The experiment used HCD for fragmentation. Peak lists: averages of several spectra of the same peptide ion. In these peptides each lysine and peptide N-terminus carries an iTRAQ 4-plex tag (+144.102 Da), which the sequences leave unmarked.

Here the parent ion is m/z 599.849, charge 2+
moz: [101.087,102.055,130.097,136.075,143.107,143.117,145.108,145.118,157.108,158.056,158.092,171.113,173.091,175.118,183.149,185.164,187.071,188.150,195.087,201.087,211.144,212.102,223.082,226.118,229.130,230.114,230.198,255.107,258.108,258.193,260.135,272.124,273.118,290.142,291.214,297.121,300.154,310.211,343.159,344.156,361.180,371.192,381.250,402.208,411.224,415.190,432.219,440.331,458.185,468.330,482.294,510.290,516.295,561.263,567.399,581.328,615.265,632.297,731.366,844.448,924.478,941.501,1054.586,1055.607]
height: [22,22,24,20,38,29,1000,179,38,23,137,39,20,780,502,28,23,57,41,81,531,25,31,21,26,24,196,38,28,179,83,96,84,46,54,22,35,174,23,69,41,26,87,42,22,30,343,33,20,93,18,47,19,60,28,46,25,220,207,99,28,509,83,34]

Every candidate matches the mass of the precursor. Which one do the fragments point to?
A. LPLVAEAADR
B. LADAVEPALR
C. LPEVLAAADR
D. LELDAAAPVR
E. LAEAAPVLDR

A
Tally of matched b and y ions: 12 for A, 3 for B, 7 for C, 3 for D and 4 for E.

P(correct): 0.99
What each peak is:
ion	m/z
imm. E	102.055
int VA-CO	143.117
intact tag	145.108
y1-H2O+	157.108
y1-NH3+	158.092
int VA	171.113
int AE-CO	173.091
y1+	175.118
int PL-CO	183.149
int AD	187.071
int AE	201.087
int PL	211.144
a1+	230.198
int AAD	258.108
b1+	258.193
int AEA	272.124
y2-NH3+	273.118
y2+	290.142
int VAE	300.154
int PLV	310.211
int AEAA	343.159
y3-NH3+	344.156
y3+	361.180
int VAEA	371.192
int PLVA	381.250
y4-NH3+	415.190
y4+	432.219
a3+	440.331
b3+	468.330
int PLVAE	510.290
y5+	561.263
b4+	567.399
int PLVAEA	581.328
y6-NH3+	615.265
y6+	632.297
y7+	731.366
y8+	844.448
y9-NH3+	924.478
y9+	941.501